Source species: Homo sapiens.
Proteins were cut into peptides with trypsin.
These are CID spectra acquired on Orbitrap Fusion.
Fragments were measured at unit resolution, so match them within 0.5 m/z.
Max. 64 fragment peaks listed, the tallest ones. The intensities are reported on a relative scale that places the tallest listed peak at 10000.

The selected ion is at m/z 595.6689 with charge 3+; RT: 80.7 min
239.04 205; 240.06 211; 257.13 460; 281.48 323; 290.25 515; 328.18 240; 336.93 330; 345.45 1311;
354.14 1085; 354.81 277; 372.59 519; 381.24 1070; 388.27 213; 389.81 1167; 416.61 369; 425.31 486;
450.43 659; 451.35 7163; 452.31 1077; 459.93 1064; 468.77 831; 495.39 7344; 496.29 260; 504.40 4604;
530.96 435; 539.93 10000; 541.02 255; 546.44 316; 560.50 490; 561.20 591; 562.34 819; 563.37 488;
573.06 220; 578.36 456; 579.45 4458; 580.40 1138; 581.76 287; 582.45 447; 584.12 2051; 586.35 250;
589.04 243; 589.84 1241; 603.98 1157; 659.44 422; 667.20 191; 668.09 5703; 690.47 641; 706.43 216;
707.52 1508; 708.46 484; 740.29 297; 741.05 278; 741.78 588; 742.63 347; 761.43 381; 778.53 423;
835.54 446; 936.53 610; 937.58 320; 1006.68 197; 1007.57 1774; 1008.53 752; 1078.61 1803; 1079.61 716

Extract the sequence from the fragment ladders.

Precursor at m/z 595.6689 and 3+, hence neutral mass 1783.985 Da.

Starting from water plus a proton (19.018), the y series reads from the C-terminus:
y1 451.35: +432.33 = K(+304.21)
y2 579.45: +128.10 = Q
y3 707.52: +128.07 = Q
y4 778.53: +71.01 = A
From the final y ion to the full peptide (MH+): 1006.46 = an unassigned stretch

The b ions, taken from the N-terminus, build up from a proton (1.007):
b2 546.44: +545.43 = maybe L/I + Q, after taking off the terminal +304.21; order not shown
b3 706.43: +159.99 = C(+57.02)
b4 835.54: +129.11 = E
b5 936.53: +100.99 = T
b6 1007.57: +71.04 = A
b7 1078.61: +71.04 = A
Remainder from the last b ion to MH+ minus water: 688.37 = an unassigned stretch

These singly charged ions give only part of the sequence: <gap 545.43>C(cam)ETAAQQK(tmtpro).

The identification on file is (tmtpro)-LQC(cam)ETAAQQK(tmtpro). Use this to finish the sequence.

The gap of 545.43 is (tmtpro)-LQ, calculated 545.350.
Whole peptide: calculated 1783.975 Da, measured 1783.985.

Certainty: 99%
Peak labels:
451.35 y1
579.45 y2
290.25 y2^2+
707.52 y3
778.53 y4
389.81 y4^2+
425.31 y5^2+
546.44 b2
706.43 b3
835.54 b4
936.53 b5
468.77 b5^2+
1007.57 b6
504.40 b6^2+
1078.61 b7
539.93 b7^2+
603.98 b8^2+
668.09 b9^2+
562.34 y2-NH3
690.47 y3-NH3
459.93 b5-H2O^2+
495.39 b6-H2O^2+
354.14 y3^2+ or b3^2+
589.84 parent-H2O^3+
452.31 y1 iso1
580.40 y2 iso1
708.46 y3 iso1
937.58 b5 iso1
1008.53 b6 iso1